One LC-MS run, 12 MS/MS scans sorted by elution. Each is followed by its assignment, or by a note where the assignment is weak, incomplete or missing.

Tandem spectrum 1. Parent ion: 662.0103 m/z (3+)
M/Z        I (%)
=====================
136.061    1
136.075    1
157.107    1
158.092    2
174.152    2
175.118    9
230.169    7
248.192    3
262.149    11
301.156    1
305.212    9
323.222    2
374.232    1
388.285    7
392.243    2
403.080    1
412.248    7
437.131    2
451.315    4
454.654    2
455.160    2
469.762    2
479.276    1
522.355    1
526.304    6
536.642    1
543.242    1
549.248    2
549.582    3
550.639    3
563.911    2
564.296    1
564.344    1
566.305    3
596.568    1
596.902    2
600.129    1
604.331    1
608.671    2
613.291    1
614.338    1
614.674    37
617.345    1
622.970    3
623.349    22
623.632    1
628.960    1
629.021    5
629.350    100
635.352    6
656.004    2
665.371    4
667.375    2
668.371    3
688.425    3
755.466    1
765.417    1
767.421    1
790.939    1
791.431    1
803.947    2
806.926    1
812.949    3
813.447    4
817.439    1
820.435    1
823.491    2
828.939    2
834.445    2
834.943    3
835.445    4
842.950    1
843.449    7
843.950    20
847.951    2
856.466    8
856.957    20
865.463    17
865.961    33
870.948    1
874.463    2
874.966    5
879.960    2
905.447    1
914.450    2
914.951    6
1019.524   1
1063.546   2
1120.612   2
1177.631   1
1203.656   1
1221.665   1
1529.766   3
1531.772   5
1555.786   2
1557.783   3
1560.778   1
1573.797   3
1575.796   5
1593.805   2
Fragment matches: 157.107: y1-H2O | 158.092: y1-NH3 | 175.118: y1 | 262.149: y2 | 305.212: whole tag | 392.243: b1 | 412.248: y4^2 | 469.762: y5^2 | 479.276: b2 | 526.304: y6^2 | 566.305: b3 | 629.350: precursor-H3PO4^3 | 656.004: precursor-H2O^3 | 665.371: b4 | 812.949: b10-H3PO4^2 | 813.447: b10-H3PO4^2 iso1 | 823.491: y4 | 835.445: b6-H3PO4 | 856.466: b11-H3PO4^2 | 905.447: b11^2 | 1063.546: b8-H3PO4 | 1120.612: y7-H3PO4 | 1221.665: y8-H3PO4 | 1575.796: b9-H2O | 1593.805: b9
Possible identities:
1) [+304.2071]-SSSVTS[+79.9663]IDK[+304.2071]ESR, probability 0.85
2) [+304.2071]-SSSVT[+79.9663]SIDK[+304.2071]ESR, probability 0.10

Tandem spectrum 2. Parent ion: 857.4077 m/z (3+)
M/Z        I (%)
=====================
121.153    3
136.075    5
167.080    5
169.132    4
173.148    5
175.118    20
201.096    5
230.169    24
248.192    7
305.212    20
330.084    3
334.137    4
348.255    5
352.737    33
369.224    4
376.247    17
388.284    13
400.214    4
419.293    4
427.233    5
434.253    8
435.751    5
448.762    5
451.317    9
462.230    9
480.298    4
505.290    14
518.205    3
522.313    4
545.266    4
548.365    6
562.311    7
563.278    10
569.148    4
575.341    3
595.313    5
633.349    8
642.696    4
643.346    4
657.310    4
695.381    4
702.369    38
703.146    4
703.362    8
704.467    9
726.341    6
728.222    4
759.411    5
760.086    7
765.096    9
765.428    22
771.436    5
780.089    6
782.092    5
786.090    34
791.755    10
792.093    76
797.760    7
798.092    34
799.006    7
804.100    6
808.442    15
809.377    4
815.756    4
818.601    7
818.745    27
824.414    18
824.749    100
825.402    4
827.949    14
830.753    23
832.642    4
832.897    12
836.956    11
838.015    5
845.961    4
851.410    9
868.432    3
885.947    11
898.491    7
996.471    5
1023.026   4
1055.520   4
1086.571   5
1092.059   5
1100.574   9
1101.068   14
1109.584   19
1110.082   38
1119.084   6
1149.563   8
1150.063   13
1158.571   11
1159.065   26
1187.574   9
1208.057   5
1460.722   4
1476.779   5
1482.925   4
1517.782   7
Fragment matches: 175.118: y1 | 305.212: whole tag | 348.255: a1 | 352.737: y3^2 | 376.247: b1 | 427.233: y4-H2O^2 | 480.298: y6-H3PO4^2 | 505.290: b2 | 633.349: b3 | 643.346: y8^2 | 695.381: y10-H3PO4^2 | 702.369: b4-H3PO4 | 704.467: y3 | 824.749: precursor-H3PO4^3 | 836.956: y13-H3PO4^2 | 851.410: precursor-H2O^3 | 885.947: y13^2 | 898.491: b6-H3PO4 | 996.471: b6 | 1149.563: b16-H3PO4^2 | 1150.063: b16-H3PO4^2 iso1 | 1187.574: b9-H3PO4 | 1476.779: y11-H3PO4
Possible identities:
1) [+304.2071]-AEQS[+79.9663]PVSSDVEVSS[+79.9663]PK[+304.2071]R, probability 0.70
2) [+304.2071]-AEQS[+79.9663]PVSSDVEVS[+79.9663]SPK[+304.2071]R, probability 0.30

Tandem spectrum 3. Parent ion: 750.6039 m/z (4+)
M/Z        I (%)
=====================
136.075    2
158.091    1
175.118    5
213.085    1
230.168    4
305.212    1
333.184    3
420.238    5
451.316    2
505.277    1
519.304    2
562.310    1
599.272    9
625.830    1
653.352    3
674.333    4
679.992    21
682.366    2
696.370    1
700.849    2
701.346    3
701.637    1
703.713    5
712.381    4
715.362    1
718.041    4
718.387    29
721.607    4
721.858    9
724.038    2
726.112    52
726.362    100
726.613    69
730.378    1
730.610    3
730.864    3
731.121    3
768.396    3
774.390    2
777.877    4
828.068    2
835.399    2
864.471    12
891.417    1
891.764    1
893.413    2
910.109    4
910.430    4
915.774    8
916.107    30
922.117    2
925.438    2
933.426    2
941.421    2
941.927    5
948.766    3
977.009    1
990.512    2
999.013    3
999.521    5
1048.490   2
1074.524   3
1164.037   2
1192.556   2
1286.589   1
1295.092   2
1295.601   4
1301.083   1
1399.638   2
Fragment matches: 136.075: immonium Y | 158.091: y1-NH3 | 175.118: y1 | 305.212: whole tag | 420.238: b1 | 519.304: b2 | 599.272: y5 | 674.333: b9-H3PO4^2 | 679.992: y15^3 | 682.366: b3 | 726.112: precursor-H3PO4^4 | 726.362: precursor-H3PO4^4 iso1 | 726.613: precursor-H3PO4^4 iso2 | 777.877: y11^2 | 835.399: y12^2 | 864.471: b5-H3PO4 | 1192.556: b15-NH3^2
Possible identities:
1) [+304.2071]-DVYLS[+79.9663]PRDDGYSTK[+304.2071]DSYSSR, probability 0.85
2) something unlisted, probability 0.15

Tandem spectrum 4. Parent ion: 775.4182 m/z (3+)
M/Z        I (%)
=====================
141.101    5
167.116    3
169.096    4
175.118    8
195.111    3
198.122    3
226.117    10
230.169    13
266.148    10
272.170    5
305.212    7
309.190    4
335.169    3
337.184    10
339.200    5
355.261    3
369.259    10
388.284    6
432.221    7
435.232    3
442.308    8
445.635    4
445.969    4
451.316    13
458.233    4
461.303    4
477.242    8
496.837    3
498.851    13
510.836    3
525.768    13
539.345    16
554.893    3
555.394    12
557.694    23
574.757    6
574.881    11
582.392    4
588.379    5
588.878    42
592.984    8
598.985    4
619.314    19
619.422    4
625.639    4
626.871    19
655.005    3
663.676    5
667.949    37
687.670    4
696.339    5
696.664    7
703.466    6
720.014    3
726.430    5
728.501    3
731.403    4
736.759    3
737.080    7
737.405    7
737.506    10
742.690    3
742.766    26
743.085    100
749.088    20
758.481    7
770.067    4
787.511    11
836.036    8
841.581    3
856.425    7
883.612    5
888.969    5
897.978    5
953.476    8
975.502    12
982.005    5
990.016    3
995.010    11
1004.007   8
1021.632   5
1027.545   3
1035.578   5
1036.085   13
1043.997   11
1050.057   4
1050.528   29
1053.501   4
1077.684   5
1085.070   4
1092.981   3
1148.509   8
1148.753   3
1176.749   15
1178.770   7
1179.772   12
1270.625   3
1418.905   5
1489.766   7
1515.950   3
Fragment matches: 175.118: y1 | 266.148: int. PPA | 272.170: y2 | 305.212: whole tag | 369.259: b1^2 | 435.232: y3 | 461.303: b3^2 | 477.242: y9-H3PO4^2 | 510.836: b4^2 | 525.768: y10-H3PO4^2 | 539.345: b5^2 | 574.757: y10^2 | 588.878: b6^2 | 619.314: y5 | 737.506: b1 | 742.766: precursor-H3PO4^3 | 856.425: y8-H3PO4 | 953.476: y9-H3PO4 | 1050.528: y10-H3PO4 | 1077.684: b5 | 1148.509: y10 | 1148.753: a6 | 1176.749: b6 | 1489.766: y15-H3PO4
Possible identities:
1) [+304.2071]-K[+304.2071]PSVGVPPPAS[+79.9663]PSYPR, probability 0.99

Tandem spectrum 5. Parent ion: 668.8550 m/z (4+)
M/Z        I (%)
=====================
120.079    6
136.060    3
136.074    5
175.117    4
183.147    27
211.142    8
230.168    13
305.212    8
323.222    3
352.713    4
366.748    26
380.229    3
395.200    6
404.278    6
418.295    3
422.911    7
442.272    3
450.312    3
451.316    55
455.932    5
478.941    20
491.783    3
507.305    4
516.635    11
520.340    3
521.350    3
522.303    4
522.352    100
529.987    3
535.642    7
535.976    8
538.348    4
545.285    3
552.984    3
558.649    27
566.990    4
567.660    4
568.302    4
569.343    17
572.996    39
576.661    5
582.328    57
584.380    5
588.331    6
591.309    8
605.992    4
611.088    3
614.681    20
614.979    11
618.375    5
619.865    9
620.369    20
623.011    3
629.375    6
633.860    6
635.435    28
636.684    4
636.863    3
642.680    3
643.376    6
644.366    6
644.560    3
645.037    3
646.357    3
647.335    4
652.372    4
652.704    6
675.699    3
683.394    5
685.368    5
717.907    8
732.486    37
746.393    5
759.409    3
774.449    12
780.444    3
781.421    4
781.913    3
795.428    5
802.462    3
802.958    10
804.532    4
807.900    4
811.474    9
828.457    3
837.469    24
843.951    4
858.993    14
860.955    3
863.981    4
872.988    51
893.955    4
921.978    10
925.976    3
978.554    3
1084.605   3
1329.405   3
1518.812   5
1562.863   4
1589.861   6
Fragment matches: 305.212: whole tag | 366.748: y4^2 | 422.911: b5^3 | 451.316: y1 | 455.932: b6^3 | 522.352: y2 | 568.302: b9^3 | 569.343: b4^2 | 633.860: b5^2 | 635.435: y3 | 644.366: precursor-H3PO4^4 | 683.394: b6^2 | 717.907: b7-H3PO4^2 | 732.486: y4 | 774.449: b8-H3PO4^2 | 802.958: b9-H3PO4^2 | 921.978: b11-H3PO4^2
Possible identities:
1) [+304.2071]-RK[+304.2071]EDEVS[+79.9663]IGS[+79.9663]APLAK[+304.2071], probability 0.99

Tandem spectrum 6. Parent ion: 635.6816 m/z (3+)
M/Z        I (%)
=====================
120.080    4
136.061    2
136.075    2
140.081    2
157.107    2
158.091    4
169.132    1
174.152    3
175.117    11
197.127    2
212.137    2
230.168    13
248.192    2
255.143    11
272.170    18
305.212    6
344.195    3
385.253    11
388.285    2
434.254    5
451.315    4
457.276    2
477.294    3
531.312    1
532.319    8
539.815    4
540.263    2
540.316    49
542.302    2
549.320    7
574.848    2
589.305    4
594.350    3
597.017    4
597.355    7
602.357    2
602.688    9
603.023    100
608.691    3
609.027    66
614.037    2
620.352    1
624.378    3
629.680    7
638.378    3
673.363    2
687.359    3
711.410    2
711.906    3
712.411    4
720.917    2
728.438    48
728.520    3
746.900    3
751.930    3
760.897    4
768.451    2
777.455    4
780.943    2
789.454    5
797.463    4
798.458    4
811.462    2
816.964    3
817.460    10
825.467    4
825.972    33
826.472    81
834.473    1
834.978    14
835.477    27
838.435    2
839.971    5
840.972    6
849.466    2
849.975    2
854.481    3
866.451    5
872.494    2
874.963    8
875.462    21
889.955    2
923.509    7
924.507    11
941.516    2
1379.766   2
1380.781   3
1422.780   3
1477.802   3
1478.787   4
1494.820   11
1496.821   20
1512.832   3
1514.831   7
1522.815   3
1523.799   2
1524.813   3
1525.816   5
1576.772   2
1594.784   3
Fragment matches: 120.080: immonium F | 157.107: y1-H2O | 158.091: y1-NH3 | 175.117: y1 | 255.143: y2-NH3 | 272.170: y2 | 305.212: whole tag | 344.195: int. PVF | 385.253: y3 | 434.254: b1 | 457.276: int. PVFL | 477.294: b3^2 | 532.319: y4 | 540.316: b5-H3PO4^2 | 589.305: b5^2 | 603.023: precursor-H3PO4^3 | 629.680: precursor-H2O^3 | 638.378: b7-H3PO4^2 | 687.359: b7^2 | 711.410: y6-NH3 | 711.906: b8-H3PO4^2 | 712.411: b8-H3PO4^2 iso1 | 728.438: y6 | 760.897: b8^2 | 768.451: b9-H3PO4^2 | 797.463: y7-H3PO4 | 854.481: y8-H3PO4
Possible identities:
1) [+304.2071]-ESK[+304.2071]GS[+79.9663]PVFLPR, probability 0.95

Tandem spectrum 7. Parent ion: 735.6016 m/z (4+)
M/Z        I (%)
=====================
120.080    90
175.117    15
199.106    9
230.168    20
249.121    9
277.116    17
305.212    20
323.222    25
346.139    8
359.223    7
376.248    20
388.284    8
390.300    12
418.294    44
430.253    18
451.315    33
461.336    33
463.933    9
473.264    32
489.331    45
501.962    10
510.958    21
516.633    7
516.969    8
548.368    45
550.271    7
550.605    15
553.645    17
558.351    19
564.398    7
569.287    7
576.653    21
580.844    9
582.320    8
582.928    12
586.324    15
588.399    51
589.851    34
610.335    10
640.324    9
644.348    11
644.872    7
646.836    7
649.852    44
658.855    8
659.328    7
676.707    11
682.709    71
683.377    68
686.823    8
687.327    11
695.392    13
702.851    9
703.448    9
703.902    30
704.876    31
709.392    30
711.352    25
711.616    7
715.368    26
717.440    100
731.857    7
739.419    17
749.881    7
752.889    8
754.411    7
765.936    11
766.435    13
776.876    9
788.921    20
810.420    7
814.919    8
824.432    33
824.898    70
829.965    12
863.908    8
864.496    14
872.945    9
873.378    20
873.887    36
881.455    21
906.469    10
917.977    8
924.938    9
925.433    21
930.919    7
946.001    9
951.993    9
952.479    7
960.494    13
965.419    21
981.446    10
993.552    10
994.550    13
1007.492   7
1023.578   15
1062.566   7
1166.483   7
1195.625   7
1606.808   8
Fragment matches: 120.080: immonium F | 175.117: y1 | 305.212: whole tag | 376.248: b1 | 461.336: a2 | 489.331: b2 | 586.324: y5 | 588.399: b3 | 646.836: y12-H3PO4^2 | 683.377: y6 | 711.352: y13-H3PO4^2 | 717.440: b4 | 906.469: y9-H3PO4 | 924.938: y17-H3PO4^2 | 965.419: y17-NH3^2 | 993.552: b6 | 1062.566: b7-H2O
Possible identities:
1) [+304.2071]-ALVEFESNPEETREPGS[+79.9663]PPSVQR, probability 0.98

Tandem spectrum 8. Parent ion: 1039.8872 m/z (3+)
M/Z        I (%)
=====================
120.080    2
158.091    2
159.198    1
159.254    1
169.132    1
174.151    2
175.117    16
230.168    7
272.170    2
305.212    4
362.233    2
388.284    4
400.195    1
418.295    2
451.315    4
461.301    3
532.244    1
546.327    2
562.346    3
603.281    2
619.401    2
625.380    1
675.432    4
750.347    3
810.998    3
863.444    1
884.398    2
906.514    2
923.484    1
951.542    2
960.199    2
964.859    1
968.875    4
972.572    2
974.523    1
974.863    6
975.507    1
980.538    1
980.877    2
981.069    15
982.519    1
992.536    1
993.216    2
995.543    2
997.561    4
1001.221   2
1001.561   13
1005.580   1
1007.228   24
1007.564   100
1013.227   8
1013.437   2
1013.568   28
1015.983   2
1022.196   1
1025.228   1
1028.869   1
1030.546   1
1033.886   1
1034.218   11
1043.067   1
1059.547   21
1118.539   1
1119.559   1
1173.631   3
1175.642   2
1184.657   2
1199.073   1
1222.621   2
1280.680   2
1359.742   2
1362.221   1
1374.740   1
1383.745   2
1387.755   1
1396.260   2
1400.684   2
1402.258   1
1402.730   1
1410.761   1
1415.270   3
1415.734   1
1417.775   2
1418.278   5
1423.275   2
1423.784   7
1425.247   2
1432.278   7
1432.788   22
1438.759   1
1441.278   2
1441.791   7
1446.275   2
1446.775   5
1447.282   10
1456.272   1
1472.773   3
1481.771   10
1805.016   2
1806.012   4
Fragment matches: 120.080: immonium F | 158.091: y1-NH3 | 175.117: y1 | 305.212: whole tag | 362.233: b1 | 400.195: y3-H2O | 461.301: b2 | 532.244: y5 | 546.327: b7^2 | 562.346: b3 | 603.281: y6 | 675.432: b4 | 750.347: y7 | 810.998: b9^2 | 981.069: b13-H3PO4^2 | 1007.228: precursor-H3PO4^3 | 1033.886: precursor-H2O^3 | 1034.218: precursor-NH3^3 | 1043.067: y17-H3PO4^2 | 1059.547: y10 | 1175.642: b16-H2O^2 | 1184.657: b16^2 | 1423.275: b22-H3PO4^2 | 1423.784: b22-H3PO4^2 iso1
Possible identities:
1) [+304.2071]-GVTIPYRPK[+304.2071]PSSS[+79.9663]PVIFAGGQDR, probability 0.85
2) [+304.2071]-GVTIPYRPK[+304.2071]PS[+79.9663]SSPVIFAGGQDR, probability 0.05
3) [+304.2071]-GVTIPYRPK[+304.2071]PSS[+79.9663]SPVIFAGGQDR, probability 0.05

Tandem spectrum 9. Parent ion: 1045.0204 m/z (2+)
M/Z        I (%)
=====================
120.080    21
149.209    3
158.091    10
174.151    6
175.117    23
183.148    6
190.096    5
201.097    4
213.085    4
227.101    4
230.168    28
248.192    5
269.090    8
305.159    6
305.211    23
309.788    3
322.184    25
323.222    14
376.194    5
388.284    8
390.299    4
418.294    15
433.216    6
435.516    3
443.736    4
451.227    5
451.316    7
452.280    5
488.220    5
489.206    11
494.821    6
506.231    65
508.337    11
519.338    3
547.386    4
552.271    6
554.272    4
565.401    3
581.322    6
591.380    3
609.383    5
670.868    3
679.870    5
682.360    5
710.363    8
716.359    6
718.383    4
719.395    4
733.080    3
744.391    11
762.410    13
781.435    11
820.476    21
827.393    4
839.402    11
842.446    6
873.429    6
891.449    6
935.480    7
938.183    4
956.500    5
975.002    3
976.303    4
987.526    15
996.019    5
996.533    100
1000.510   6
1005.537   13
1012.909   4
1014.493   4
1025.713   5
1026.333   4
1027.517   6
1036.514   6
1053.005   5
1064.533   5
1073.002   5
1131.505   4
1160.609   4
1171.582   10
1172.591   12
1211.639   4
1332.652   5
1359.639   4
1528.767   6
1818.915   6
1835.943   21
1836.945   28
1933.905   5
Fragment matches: 120.080: immonium F | 305.211: whole tag | 390.299: a1 | 418.294: b1 | 451.316: y1 | 508.337: y2 | 519.338: b2 | 609.383: y3 | 781.435: b4 | 820.476: y5 | 1036.514: precursor-NH3^2 | 1171.582: b8-H3PO4 | 1172.591: b8-H3PO4 iso1
Possible identities:
1) [+304.2071]-LTFDSSFS[+79.9663]PNTGK[+304.2071], probability 0.50
2) [+304.2071]-LTFDS[+79.9663]SFSPNTGK[+304.2071], probability 0.25
3) [+304.2071]-LTFDSS[+79.9663]FSPNTGK[+304.2071], probability 0.10

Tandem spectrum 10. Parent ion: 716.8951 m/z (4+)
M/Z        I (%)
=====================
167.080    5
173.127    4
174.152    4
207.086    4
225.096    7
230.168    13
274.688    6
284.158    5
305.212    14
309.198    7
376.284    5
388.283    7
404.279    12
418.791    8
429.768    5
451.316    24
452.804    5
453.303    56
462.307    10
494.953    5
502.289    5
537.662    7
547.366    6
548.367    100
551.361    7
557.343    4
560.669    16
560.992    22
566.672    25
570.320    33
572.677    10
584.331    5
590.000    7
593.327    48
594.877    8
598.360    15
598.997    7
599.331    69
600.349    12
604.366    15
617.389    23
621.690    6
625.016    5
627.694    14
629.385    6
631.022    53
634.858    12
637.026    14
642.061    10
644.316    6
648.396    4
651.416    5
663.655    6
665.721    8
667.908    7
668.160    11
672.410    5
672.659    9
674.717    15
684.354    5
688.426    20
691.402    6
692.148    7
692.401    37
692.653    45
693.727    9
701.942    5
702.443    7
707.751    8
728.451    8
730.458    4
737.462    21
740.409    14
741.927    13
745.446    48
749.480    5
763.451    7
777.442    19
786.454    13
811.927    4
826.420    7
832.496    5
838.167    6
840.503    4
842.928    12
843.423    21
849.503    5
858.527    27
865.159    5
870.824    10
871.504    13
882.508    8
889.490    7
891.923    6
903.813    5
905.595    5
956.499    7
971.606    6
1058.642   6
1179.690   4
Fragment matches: 207.086: int. HS-H2O | 225.096: int. HS | 274.688: y2^2 | 284.158: int. PVS | 305.212: whole tag | 309.198: y3-H3PO4^2 | 376.284: a1 | 404.279: b1 | 418.791: b2^2 | 429.768: y6-H3PO4^2 | 451.316: y1 | 453.303: b3-H3PO4^2 | 502.289: b3^2 | 548.367: y2 | 551.361: b5-H3PO4^2 | 570.320: b10^3 | 594.877: b6-H3PO4^2 | 598.360: y9-H3PO4^2 | 599.331: b11^3 | 600.349: b5^2 | 617.389: y3-H3PO4 | 634.858: b6-H2O^2 | 637.026: b12^3 | 651.416: b7-H3PO4^2 | 674.717: b13^3 | 688.426: y4-H3PO4 | 691.402: b7-H2O^2 | 692.401: precursor-H3PO4^4 | 692.653: precursor-H3PO4^4 iso1 | 693.727: b14^3 | 701.942: b8-H3PO4^2 | 702.443: b8-H3PO4^2 iso1 | 737.462: b9-H3PO4^2 | 741.927: b8-H2O^2 | 745.446: y5-H3PO4 | 777.442: b9-H2O^2 | 786.454: b9^2 | 843.423: y5 | 849.503: b11-H3PO4^2 | 858.527: y6-H3PO4 | 882.508: y15-H3PO4^2 | 889.490: b11-H2O^2 | 905.595: b3-H3PO4 | 956.499: y6 | 971.606: y7-H3PO4 | 1058.642: y8-H3PO4
Possible identities:
1) [+304.2071]-VK[+304.2071]S[+79.9663]PVSLTAHSLIGAS[+79.9663]PK[+304.2071], probability 0.99

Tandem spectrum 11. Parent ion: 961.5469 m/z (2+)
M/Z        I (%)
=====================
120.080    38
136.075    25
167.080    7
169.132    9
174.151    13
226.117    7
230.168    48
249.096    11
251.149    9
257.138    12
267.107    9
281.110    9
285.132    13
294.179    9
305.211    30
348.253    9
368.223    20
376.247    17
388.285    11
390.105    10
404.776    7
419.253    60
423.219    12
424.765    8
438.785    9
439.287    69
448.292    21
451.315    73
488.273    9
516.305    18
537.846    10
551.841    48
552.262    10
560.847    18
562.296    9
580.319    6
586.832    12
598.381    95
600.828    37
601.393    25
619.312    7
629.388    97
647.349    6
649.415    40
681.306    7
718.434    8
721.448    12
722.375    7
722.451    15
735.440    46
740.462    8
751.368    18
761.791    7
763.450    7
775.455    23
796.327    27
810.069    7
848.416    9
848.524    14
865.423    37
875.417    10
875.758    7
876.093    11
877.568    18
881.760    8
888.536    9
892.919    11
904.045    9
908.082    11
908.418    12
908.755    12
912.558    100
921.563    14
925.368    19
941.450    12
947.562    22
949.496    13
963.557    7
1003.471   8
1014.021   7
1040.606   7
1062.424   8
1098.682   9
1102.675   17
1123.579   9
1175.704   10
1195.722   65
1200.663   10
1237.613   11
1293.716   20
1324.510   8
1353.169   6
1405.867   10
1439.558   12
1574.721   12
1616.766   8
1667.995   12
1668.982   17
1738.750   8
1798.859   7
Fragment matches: 305.211: whole tag | 419.253: b1 | 451.315: y1 | 516.305: b2 | 601.393: a3 | 629.388: b3 | 647.349: y9^2 | 649.415: y3 | 718.434: y4-H3PO4 | 775.455: y5-H3PO4 | 888.536: y6-H3PO4 | 912.558: precursor-H3PO4^2 | 1098.682: y8-H3PO4 | 1175.704: b9-H3PO4 | 1195.722: y9-H3PO4 | 1405.867: y11-H3PO4
Possible identities:
1) [+304.2071]-NPLPPILGS[+79.9663]PTK[+304.2071], probability 0.99

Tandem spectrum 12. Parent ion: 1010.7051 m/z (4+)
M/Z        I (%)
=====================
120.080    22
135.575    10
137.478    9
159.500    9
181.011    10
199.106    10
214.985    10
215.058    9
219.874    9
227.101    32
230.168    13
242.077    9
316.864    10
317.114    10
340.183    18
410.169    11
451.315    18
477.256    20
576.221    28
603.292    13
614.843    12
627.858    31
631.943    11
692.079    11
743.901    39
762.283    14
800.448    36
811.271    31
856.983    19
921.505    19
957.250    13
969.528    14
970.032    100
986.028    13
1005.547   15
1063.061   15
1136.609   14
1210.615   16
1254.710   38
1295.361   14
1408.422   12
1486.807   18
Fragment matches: 120.080: immonium F | 199.106: int. PE-CO | 227.101: int. PE | 340.183: int. PEI | 410.169: int. FFD | 477.256: b2 | 627.858: y8^2 | 743.901: y10^2 | 800.448: y11^2 | 856.983: y12^2 | 921.505: y13^2 | 970.032: y14^2 | 1005.547: y15^2 | 1063.061: y16^2 | 1254.710: y8 | 1486.807: y10
Possible identities:
1) [+304.2071]-GDMS[+79.9663]DEDDENEFFDAPEIITMPENLGHK[+304.2071]R, probability 0.90

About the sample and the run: Species listed for the study: Homo sapiens and Bos taurus. Sample details: strain: Expi293; material: cell line tryptic peptides; treatment: pooled quench conditions; extract: phosphopeptide enriched (Zr IMAC); pooled channels: Tris, hydroxylamine, methylamine quench. Digested with trypsin. MS2 spectra: HCD, acquired on Orbitrap Ascend.